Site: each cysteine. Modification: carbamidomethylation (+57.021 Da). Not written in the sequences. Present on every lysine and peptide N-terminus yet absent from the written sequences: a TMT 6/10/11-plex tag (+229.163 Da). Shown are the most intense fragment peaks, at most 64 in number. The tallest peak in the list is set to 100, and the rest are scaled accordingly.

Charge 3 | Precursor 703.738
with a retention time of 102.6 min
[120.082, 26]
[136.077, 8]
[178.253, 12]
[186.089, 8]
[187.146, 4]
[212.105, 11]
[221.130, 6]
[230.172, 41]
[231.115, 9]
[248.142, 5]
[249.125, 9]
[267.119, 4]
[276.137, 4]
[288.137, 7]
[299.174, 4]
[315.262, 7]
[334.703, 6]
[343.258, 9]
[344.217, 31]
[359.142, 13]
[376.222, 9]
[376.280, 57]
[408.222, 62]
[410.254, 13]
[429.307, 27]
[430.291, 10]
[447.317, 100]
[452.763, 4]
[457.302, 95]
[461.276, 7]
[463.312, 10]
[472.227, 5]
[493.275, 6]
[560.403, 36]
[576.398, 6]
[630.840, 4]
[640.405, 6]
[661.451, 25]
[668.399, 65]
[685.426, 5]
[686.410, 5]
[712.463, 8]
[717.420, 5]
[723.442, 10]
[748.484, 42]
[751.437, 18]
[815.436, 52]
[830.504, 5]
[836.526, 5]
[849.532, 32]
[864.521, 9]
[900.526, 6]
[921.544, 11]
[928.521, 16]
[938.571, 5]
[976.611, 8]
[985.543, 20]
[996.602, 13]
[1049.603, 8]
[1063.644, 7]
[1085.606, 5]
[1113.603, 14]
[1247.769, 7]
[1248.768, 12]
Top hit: NIPNM(+15.99)LGQFTSTLAK (confidence 99%)
Modified residues: oxidation on M5; Explained intensity: 76%; Bonds covered: 13 of 14; Protein match: D-3-phosphoglycerate dehydrogenase (Dhaf_4578, B8FWT1); Taxon: Desulfitobacterium hafniense; Neutral mass: 2108.192 Da; Residues whose order the peaks leave open: P3-N4
What each peak is: imm. F 120.08, int(GQ) 186.09, int(PN) 212.11, int(FT-CO) 221.13, tag ion 230.17, int(FT-H2O) 231.12, int(QF-CO) 248.14, int(FT) 249.13, int(QF) 276.14, int(LGQ) 299.17, b1 344.22, int(PNM(+15.99)) 359.14, y1 376.28, a2 429.31, y2-NH3 430.29, y2 447.32, b2 457.30, int(IPNM(+15.99)) 472.23, y3 560.40, a4 640.41, y4 661.45, b4 668.40, y5 748.48, b5-CH4SO 751.44, b5 815.44, y6 849.53, b6-CH4SO 864.52, a6 900.53, b7-CH4SO 921.54, b6 928.52, b7 985.54, y7 996.60, b8-CH4SO 1049.60, a8 1085.61, b8 1113.60

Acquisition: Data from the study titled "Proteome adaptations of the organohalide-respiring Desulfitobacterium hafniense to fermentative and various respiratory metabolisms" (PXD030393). The sample comes from Desulfitobacterium hafniense DCB-2. The sample: strain: DCB-2; material: cells; extract: OFF-Gel peptide fraction; fraction: 12. The peptides result from digestion with trypsin. Tandem mass spectra were obtained on Orbitrap Fusion Lumos by means of HCD fragmentation.